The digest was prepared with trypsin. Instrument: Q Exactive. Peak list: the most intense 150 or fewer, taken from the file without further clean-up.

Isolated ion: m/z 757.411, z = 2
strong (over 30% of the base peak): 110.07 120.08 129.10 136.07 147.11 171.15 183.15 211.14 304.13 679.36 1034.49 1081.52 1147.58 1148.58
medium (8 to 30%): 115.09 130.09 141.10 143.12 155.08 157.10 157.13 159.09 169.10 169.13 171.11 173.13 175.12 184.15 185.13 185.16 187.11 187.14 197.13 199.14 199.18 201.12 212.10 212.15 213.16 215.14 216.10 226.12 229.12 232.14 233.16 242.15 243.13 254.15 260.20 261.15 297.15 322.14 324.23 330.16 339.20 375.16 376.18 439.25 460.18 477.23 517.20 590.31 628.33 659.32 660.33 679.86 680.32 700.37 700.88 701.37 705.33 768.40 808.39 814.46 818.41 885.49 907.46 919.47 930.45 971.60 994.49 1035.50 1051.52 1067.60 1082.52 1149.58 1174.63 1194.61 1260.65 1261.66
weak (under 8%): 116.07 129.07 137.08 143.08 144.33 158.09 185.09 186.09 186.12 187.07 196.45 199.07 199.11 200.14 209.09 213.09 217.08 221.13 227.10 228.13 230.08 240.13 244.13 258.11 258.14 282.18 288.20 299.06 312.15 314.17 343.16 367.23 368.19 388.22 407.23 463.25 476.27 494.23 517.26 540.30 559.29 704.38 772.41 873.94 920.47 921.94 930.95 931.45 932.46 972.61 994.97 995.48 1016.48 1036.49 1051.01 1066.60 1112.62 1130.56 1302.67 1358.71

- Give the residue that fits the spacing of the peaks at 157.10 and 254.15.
  A residue mass of 97.05, that of proline (P), matches the observed gap of 97.05.

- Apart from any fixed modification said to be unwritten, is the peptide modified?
  No, nothing to report.

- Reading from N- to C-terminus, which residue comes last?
  Lysine, K.

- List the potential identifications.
    GVPLLDTLDLTDNK (near certain, 99%)

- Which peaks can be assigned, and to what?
  129.10 is a2, 130.09 is y1-NH3, 147.11 is y1, 157.10 is b2, 244.13 is y2-NH3, 254.15 is b3, 261.15 is y2, 312.15 is int. LDT-H2O, 324.23 is int. PLL, 330.16 is int. LDT, 367.23 is b4, 376.18 is y3, 439.25 is int. PLLD, 477.23 is y4, 540.30 is int. PLLDT, 590.31 is y5, 679.36 is y12++, 679.86 is y12++ M+1, 705.33 is y6, 818.41 is y7, 919.47 is y8, 920.47 is y8 M+1, 1016.48 is y9-H2O, 1034.49 is y9, 1035.50 is y9 M+1, 1036.49 is y9 M+2, 1130.56 is y10-NH3, 1147.58 is y10, 1148.58 is y10 M+1, 1149.58 is y10 M+2, 1260.65 is y11, 1261.66 is y11 M+1
Likely also present: SSFISSVQSVFDGR, charge 2, m/z 758.37; its peaks: 175.12 is y1, 232.14 is y2, 322.14 is b3, 494.23 is y4, 808.39 is y7, 907.46 is y8, 994.49 is y9, 1081.52 is y10, 1194.61 is y11